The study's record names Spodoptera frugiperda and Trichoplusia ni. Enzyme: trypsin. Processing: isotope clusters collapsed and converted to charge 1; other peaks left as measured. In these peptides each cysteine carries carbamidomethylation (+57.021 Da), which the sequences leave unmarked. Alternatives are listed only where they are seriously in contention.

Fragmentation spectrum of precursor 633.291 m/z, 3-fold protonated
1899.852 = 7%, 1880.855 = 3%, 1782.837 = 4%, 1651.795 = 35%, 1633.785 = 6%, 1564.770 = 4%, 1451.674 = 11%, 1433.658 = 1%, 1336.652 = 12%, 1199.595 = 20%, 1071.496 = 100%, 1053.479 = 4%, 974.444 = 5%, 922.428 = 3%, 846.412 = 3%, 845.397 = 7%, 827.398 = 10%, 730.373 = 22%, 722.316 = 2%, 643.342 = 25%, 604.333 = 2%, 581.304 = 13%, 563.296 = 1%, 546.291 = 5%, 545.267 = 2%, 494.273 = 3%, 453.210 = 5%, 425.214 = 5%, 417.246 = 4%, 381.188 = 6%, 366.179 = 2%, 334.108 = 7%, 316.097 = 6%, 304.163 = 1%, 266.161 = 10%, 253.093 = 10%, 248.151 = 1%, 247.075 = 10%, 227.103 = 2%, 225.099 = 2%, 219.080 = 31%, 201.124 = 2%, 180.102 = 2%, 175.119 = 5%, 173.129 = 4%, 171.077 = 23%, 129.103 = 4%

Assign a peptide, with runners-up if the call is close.
DMSIDHKPEDSPELER
Certainty: 99%
Competing matches: -

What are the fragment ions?
* 173.129 = int SI-CO
* 175.119 = y1
* 201.124 = int SI
* 219.080 = a2
* 225.099 = int DH-CO
* 227.103 = int PE
* 247.075 = b2
* 253.093 = int DH
* 266.161 = int HK
* 304.163 = y2
* 316.097 = b3-H2O
* 334.108 = b3
* 366.179 = int IDH
* 381.188 = int DHK
* 417.246 = y3
* 453.210 = int SIDH
* 494.273 = int IDHK
* 546.291 = y4
* 643.342 = y5
* 730.373 = y6
* 827.398 = y7-H2O
* 845.397 = y7
* 974.444 = y8
* 1053.479 = b9
* 1071.496 = y9
* 1199.595 = y10
* 1336.652 = y11
* 1433.658 = y12-H2O
* 1451.674 = y12
* 1564.770 = y13
* 1633.785 = y14-H2O
* 1651.795 = y14
* 1782.837 = y15

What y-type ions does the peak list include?
y1, y2, y3, y4, y5, y6, y7, y8, y9, y10, y11, y12, y13, y14 and y15.

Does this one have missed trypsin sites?
None were missed.

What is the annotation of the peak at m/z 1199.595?
Assignment for m/z 1199.595: y10, i.e. the last 10 residues (KPEDSPELER), charge 1+.

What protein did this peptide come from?
protein-serine/threonine phosphatase (LOC113505975, A0A7E5WWV2, Trichoplusia ni), residues 487 to 502.